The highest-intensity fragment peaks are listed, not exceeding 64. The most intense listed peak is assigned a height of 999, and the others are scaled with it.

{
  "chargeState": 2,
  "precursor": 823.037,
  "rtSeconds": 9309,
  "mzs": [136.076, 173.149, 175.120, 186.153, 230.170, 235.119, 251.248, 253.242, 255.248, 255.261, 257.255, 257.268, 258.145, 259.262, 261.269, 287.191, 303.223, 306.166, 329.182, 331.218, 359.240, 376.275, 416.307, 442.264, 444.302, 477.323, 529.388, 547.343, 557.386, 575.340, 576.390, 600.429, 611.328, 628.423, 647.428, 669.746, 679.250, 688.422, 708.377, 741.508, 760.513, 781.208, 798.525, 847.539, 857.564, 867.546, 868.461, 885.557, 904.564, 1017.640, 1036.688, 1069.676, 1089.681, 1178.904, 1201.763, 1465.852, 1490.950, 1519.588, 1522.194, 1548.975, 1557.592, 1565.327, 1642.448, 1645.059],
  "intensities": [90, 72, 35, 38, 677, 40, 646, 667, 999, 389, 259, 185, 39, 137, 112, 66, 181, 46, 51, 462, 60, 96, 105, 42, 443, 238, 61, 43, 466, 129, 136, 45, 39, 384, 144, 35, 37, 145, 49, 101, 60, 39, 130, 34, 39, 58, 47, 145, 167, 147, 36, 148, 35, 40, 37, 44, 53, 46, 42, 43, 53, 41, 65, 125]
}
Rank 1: (+229.16)-TLLALGSLAVTK(+229.16), probability 99%
Modifications: a TMT 6/10/11-plex tag on the N-terminus and a TMT 6/10/11-plex tag on K12; Elemental formula: C70[13C]8H139N15[15N]2O20; Intensity explained: 49%; Order not shown by the fragments: none
Marked peaks:
230.170	intact tag
557.386	b(3)
331.218	b(1)
444.302	b(2)
628.423	b(4)
477.323	y(2)
303.223	a(1)
904.564	y(7)
1069.676	b(9)
1017.640	y(8)
885.557	b(7)
647.428	y(4)
576.390	y(3)
798.525	b(6)
1645.059	parent
416.307	a(2)
741.508	b(5)
376.275	y(1)
529.388	a(3)
760.513	y(5)
867.546	b(7)-18
329.182	ALGS internal
600.429	a(4)
258.145	LGS internal
857.564	a(7)
1201.763	y(10)
847.539	y(6)

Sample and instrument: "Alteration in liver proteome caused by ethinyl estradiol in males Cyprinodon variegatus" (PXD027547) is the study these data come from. Sample origin: Cyprinodon variegatus. Protein digestion was performed with trypsin. Recorded on LTQ Orbitrap Elite.